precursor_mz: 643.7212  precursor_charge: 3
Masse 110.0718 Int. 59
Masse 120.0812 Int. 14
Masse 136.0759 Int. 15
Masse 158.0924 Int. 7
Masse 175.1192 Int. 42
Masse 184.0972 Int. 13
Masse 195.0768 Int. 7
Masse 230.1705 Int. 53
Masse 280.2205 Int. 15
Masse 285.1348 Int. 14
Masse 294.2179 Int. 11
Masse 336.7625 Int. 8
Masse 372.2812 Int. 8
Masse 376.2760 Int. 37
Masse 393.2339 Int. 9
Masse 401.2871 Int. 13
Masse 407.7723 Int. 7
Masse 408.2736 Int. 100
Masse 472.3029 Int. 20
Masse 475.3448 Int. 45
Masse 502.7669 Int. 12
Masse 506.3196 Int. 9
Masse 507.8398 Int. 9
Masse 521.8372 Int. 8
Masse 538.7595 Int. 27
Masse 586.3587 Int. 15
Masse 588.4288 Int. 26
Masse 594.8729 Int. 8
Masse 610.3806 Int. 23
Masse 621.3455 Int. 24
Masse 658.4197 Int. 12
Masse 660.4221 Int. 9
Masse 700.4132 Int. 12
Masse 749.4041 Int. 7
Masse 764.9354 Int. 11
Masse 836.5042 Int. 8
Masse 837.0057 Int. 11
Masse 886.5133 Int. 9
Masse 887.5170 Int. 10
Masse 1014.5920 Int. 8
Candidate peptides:
1. (tmt)-K(tmt)LDQVEK(succ)ELLR, probability 85%
PTMs: a TMT 6/10/11-plex tag on the N-terminus, a TMT 6/10/11-plex tag on K1 and succinylation on K7
Chemical formula: C80[13C]8H151N19[15N]2O26
Calculated monoisotopic mass: 1928.1348 Da
Explained intensity: 39%
From protein: ATP synthase peripheral stalk subunit OSCP, mitochondrial (Atp5po, Q9DB20)
Protein positions: 54-64
Species: Mus musculus
Observed mass: 1928.142 Da
Stretches of unproven order: L2-D3
Interpreted peaks:
158.0924 → y1-NH3
175.1192 → y1
230.1705 → whole tag
294.2179 → b1^2
401.2871 → y3
408.2736 → b3^2
472.3029 → b4^2
521.8372 → b5^2
586.3587 → b6^2
700.4132 → b7^2
764.9354 → b8^2

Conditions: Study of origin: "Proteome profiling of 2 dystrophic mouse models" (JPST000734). The sample is from Mus musculus. Sample details: strain: C57BL/6 background; material: tibialis anterior muscle; health: mixed: healthy and Duchenne muscular dystrophy models; time: 16 weeks of age; multiplexed genotypes: wild type, mdx, mdx52 (3 mice each); fraction: IEF fraction 46. The digesting enzyme was trypsin. Measured on Q Exactive (HCD).